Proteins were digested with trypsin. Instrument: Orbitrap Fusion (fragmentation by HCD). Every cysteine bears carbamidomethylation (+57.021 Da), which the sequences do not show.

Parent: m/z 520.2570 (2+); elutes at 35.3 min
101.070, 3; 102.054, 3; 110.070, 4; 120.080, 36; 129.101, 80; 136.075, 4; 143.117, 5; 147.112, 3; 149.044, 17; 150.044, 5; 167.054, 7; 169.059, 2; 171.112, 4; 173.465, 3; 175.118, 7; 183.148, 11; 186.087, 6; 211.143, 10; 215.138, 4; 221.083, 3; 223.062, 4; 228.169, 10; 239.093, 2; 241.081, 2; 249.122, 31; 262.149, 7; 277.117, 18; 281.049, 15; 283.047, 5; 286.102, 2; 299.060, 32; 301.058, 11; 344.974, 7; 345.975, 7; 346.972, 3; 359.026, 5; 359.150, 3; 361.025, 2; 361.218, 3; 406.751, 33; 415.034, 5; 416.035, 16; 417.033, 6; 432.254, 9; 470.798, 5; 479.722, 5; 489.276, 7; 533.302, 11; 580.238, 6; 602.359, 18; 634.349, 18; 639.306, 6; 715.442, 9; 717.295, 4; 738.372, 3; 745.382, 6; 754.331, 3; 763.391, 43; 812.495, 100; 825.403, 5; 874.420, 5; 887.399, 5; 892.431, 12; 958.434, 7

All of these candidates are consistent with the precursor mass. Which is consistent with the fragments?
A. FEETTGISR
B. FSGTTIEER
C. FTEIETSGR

A. Matches (b and y ions) = 8 for A, 2 for B and 3 for C.

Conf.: firm, 99%
Peak assignments:
ion	m/z
y1	175.118
y2	262.149
y4	432.254
y5	533.302
y6	634.349
y7	763.391
y8	892.431
b2	277.117
y7-H2O	745.382
y8-H2O	874.420
a2	249.122
immonium E	102.054
immonium F	120.080
Looks chimeric with: VKPLLQVSR (2+), giving b2 228.169, y3 361.218, y4 489.276, y5 602.359, y6 715.442, y7 812.495